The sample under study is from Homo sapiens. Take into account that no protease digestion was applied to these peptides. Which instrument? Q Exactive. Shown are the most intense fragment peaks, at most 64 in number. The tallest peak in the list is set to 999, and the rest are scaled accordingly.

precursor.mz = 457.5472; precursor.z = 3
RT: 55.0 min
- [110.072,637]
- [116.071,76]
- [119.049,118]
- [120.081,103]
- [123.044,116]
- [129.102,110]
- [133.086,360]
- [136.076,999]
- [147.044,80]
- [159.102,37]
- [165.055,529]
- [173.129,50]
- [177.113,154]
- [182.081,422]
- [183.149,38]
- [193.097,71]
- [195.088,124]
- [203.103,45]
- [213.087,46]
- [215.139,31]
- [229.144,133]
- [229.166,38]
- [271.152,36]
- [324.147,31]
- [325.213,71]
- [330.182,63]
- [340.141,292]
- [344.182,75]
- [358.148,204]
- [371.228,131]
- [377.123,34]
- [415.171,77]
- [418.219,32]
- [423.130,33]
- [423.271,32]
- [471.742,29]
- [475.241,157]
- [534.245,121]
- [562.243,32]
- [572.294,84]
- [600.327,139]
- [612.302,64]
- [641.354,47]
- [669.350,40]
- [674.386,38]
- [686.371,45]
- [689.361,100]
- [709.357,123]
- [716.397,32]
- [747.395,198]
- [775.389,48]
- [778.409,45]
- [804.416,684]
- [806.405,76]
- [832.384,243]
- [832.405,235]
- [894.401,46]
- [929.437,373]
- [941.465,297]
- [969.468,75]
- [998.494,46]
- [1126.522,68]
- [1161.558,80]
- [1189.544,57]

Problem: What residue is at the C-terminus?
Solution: Tyrosine, Y.

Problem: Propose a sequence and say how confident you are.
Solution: GYHGFGGRPPYY (99%)

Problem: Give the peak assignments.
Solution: 110.072 (H immonium), 120.081 (F immonium), 136.076 (Y immonium), 182.081 (y1), 193.097 (a2), 271.152 (int(GGR)), 340.141 (b3-H2O), 358.148 (b3), 415.171 (b4), 418.219 (int(FGGR)), 534.245 (a5), 562.243 (b5), 832.384 (b8), 929.437 (b9), 1161.558 (a11), 1189.544 (b11)

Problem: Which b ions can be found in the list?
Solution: b3, b4, b5, b8, b9 and b11.